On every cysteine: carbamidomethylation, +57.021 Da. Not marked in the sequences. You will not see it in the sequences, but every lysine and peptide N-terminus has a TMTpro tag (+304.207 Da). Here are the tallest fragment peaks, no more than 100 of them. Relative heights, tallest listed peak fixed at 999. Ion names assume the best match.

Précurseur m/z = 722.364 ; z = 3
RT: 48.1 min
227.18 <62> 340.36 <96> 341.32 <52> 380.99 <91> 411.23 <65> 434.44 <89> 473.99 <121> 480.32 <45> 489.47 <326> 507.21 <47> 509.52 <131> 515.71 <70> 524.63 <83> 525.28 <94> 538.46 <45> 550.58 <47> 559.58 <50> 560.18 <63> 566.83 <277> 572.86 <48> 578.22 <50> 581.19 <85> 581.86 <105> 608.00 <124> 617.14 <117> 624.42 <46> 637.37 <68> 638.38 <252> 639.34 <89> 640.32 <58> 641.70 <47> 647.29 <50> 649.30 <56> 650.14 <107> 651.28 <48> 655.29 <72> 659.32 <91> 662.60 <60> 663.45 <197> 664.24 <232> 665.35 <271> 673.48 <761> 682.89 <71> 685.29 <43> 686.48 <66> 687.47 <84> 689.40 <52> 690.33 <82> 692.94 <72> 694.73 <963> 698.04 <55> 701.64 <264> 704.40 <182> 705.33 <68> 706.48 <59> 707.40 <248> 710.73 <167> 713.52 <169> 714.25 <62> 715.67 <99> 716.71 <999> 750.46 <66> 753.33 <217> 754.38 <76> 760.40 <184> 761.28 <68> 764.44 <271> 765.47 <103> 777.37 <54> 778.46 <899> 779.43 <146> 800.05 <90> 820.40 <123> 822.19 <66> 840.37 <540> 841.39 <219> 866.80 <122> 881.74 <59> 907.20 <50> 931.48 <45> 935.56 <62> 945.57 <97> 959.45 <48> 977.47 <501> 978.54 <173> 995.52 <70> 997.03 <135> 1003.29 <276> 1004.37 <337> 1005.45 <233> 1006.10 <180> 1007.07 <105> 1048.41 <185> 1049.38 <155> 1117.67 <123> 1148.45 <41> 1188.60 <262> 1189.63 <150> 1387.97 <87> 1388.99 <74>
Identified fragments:
638.38 y5
753.33 y6
840.37 y7
977.47 y8
489.47 y8++
1048.41 y9
524.63 y9++
581.19 y10++
694.73 y12++
866.80 y16++
578.22 b3
665.35 b4
778.46 b5
1004.37 b7
1117.67 b8
1188.60 b9
663.45 b10++
764.44 b12++
800.05 b13++
945.57 b15++
959.45 y8-H2O
515.71 y9-H2O++
685.29 y12-H2O++
560.18 b3-H2O
647.29 b4-H2O
760.40 b5-H2O
750.46 a5
716.71 prec-H2O+++
639.34 y5 isotope
754.38 y6 isotope
761.28 b5-H2O isotope
779.43 b5 isotope
841.39 y7 isotope
978.54 y8 isotope
1005.45 b7 isotope
1049.38 y9 isotope
1189.63 b9 isotope
Top candidate: EGSSIPELAHSDAYQTR - 99%
Monoisotopic mass: 2164.0721 Da
From protein: A-kinase anchor protein 9 (AKAP9, Q99996)
Neutral mass: 2164.070 Da
Order not fixed by the main ion series: G2-S3, P6-E7, Y14-Q15, T16-R17

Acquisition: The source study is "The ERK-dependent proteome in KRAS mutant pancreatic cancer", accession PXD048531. Species of origin: Homo sapiens. Experimental condition: material: cultured cells; health: pancreatic ductal adenocarcinoma (KRAS mutant); extract: total peptides (global proteome); multiplexed conditions: SCH772984 1 uM vs vehicle (DMSO), 1 h and 24 h; fraction: 8. For digestion, trypsin was used. Mass spectrometer Orbitrap Fusion Lumos, fragmentation CID. Fragments were measured at unit resolution, so match them within 0.5 m/z.